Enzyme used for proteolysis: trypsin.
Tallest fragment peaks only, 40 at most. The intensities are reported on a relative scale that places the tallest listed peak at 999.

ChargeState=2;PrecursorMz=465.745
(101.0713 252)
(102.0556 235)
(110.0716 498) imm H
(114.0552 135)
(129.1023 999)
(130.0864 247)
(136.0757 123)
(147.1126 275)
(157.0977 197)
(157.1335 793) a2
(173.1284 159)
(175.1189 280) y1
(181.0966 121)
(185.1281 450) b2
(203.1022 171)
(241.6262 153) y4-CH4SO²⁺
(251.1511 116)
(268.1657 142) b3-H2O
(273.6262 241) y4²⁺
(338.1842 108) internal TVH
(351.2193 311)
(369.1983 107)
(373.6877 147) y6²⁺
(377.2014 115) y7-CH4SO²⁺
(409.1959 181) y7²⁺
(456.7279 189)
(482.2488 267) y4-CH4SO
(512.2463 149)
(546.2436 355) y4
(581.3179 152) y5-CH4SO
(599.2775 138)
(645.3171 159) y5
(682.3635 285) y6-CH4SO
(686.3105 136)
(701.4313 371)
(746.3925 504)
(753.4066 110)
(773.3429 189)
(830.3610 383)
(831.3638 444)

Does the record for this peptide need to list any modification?
Yes. The peptide carries the following: oxidation on M6.

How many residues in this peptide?
It contains 8 residues.

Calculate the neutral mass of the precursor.
It comes to 929.475 Da, via (m/z − 1.00728) × 2.

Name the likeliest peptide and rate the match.
LATVHM(ox)SR [0.99]

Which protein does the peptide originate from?
Putative lipid scramblase CLPTM1 (Clptm1, Q8VBZ3), residues 188 to 195.